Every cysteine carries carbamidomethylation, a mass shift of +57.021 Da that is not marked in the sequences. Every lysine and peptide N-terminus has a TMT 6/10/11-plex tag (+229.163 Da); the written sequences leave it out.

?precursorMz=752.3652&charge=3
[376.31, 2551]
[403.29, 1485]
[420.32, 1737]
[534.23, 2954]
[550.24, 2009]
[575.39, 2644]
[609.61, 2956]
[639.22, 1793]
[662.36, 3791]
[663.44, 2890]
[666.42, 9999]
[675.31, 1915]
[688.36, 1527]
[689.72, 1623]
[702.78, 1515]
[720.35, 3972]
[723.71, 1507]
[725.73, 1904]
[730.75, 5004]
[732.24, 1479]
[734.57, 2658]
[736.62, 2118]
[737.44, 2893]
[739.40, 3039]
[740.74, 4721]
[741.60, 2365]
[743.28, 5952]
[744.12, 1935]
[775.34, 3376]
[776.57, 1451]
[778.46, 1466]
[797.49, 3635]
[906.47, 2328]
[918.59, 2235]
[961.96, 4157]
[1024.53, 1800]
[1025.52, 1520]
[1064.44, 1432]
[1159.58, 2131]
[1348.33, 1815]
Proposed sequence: VGECSCQVSLMLQNSSAR [0.90]
Calculated mass: 2254.0707 Da
Mass error: +1.4 ppm
Matched intensity: 40%
Cleavages seen: 7 of 17
Source protein: Myosin light chain kinase, smooth muscle (MYLK, Q15746)
Position in protein: 800-817
Measured neutral mass: 2254.074 Da
Order not shown by the fragments: V1-V8, S9-L10, S16-R18
Explained peaks: 420.32 y4, 534.23 y5, 575.39 b8^2, 662.36 y6, 666.42 b10-18^2, 675.31 b4 or b10^2, 740.74 b11^2, 775.34 y7, 797.49 b12^2, 906.47 y8, 918.59 b14^2, 961.96 b15^2

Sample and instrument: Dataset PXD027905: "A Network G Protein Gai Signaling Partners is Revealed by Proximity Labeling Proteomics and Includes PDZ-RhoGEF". In terms of species, the sample is from Homo sapiens. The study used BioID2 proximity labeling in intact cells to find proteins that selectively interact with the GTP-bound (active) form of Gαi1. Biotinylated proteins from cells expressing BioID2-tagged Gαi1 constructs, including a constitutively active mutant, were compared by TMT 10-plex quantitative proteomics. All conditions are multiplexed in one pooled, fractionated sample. Cleavage enzyme: trypsin. Mass spectrometer Orbitrap Fusion, fragmentation CID. Fragment m/z values are accurate only to about 0.5.